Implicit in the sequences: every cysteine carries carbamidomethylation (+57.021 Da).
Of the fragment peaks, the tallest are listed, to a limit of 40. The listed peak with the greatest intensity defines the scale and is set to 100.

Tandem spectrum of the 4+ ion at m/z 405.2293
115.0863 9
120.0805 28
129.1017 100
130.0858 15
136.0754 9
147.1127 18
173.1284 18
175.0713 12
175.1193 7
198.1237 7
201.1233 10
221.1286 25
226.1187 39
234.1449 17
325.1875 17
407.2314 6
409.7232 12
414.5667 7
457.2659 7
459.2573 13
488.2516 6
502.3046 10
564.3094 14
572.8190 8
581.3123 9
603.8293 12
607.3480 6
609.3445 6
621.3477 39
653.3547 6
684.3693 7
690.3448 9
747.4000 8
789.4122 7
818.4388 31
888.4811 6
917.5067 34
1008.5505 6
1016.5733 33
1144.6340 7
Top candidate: TFKPQVVALRDESK (firm, 99%)
Modifications: none
Formula: C72H120N20O22
Mass error: -0.3 ppm
Intensity explained: 76%
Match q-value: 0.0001
Protein: 1-deoxy-D-xylulose-5-phosphate reductoisomerase (KIW84_046107, A0A9D4XM75)
Species: Pisum sativum
Neutral mass: 1616.888 Da
Fragment matches: {"imm F": 120.0805, "y1-H2O": 129.1017, "y1-NH3": 130.0858, "y1": 147.1127, "int(PQ-CO)": 198.1237, "a2": 221.1286, "int(PQ)": 226.1187, "y2": 234.1449, "int(PQV)": 325.1875, "y7(2+)": 409.7232, "y11(3+)": 414.5667, "y12(3+)": 457.2659, "y8(2+)": 459.2573, "y10-NH3(2+)": 564.3094, "y10(2+)": 572.8190, "y11(2+)": 621.3477, "b6-NH3": 684.3693, "y6": 747.4000, "y7": 818.4388, "y8": 917.5067, "y9": 1016.5733, "y10": 1144.6340}

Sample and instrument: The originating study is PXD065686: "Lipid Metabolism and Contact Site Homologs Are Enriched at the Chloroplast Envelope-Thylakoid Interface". The material is from Lathyrus oleraceus. Conditions of this sample: material: chloroplast membrane fraction; extract: sucrose gradient membrane fraction, in-gel tryptic digest. The proteins had been digested by trypsin. Note that the instrument was Orbitrap Eclipse.